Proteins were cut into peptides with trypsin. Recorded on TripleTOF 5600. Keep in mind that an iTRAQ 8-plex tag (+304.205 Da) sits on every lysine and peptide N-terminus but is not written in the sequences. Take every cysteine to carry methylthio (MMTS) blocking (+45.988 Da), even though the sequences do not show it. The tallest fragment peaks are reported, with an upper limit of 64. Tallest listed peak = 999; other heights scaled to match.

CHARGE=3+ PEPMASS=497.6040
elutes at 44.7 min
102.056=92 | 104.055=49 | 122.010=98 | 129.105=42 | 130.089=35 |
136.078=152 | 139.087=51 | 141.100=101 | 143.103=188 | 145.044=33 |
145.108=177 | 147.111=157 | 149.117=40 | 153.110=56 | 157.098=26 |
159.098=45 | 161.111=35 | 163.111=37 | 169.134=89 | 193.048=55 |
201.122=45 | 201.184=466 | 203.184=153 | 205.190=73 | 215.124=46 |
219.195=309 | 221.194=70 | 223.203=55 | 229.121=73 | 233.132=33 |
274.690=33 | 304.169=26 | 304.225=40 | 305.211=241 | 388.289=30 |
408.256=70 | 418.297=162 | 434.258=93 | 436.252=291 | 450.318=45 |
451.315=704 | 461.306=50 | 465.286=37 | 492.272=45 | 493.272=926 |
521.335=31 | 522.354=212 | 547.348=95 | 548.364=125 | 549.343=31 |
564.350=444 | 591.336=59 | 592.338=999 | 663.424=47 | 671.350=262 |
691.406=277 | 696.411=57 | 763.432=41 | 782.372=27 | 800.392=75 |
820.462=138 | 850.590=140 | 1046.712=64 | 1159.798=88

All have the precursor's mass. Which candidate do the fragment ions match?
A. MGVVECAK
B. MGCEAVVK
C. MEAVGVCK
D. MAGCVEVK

A, which is MGVVECAK. b and y ions matched in the spectrum: 8 for A, 3 for B, 2 for C and 2 for D.

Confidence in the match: 99%
Marked peaks: 451.315 (y1+), 522.354 (y2+), 671.350 (y3+), 800.392 (y4+), 436.252 (b1+), 493.272 (b2+), 592.338 (b3+), 691.406 (b4+), 408.256 (a1+), 564.350 (a3+), 157.098 (int. GV), 102.056 (imm(E)), 104.055 (imm(M)), 305.211 (cleaved tag)